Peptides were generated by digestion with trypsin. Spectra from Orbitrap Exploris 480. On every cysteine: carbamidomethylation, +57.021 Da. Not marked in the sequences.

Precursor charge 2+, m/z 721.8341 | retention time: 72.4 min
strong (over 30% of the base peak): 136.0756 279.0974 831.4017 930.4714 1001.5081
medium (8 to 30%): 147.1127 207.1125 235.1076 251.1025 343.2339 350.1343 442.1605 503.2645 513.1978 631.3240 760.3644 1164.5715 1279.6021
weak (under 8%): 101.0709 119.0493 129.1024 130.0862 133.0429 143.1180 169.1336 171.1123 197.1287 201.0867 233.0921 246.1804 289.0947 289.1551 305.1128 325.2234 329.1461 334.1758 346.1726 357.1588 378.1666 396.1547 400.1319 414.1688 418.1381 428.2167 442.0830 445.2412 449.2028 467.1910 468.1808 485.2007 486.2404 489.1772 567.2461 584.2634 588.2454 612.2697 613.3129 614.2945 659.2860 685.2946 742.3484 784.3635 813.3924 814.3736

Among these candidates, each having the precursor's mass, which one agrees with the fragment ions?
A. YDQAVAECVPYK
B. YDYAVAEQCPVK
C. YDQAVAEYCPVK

B

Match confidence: 99%
Fragment matches:
147.1127  y(1)
246.1804  y(2)
343.2339  y(3)
503.2645  y(4)
631.3240  y(5)
760.3644  y(6)
831.4017  y(7)
930.4714  y(8)
1001.5081  y(9)
1164.5715  y(10)
1279.6021  y(11)
279.0974  b(2)
442.1605  b(3)
513.1978  b(4)
612.2697  b(5)
129.1024  y(1)-18
130.0862  y(1)-17
325.2234  y(3)-18
486.2404  y(4)-17
614.2945  y(5)-17
742.3484  y(6)-18
813.3924  y(7)-18
814.3736  y(7)-17
251.1025  a(2)
414.1688  a(3)
485.2007  a(4)
143.1180  AV-28 internal
169.1336  PV-28 internal
171.1123  AV internal
197.1287  PV internal
201.0867  AE internal
207.1125  YA-28 internal
235.1076  YA internal
289.0947  QC internal
329.1461  AEQ internal
334.1758  YAV internal
350.1343  DYA internal
357.1588  CPV internal
418.1381  EQC internal
428.2167  VAEQ internal
449.2028  DYAV internal
489.1772  AEQC internal
101.0709  immonium Q
133.0429  immonium C(cam)
136.0756  immonium Y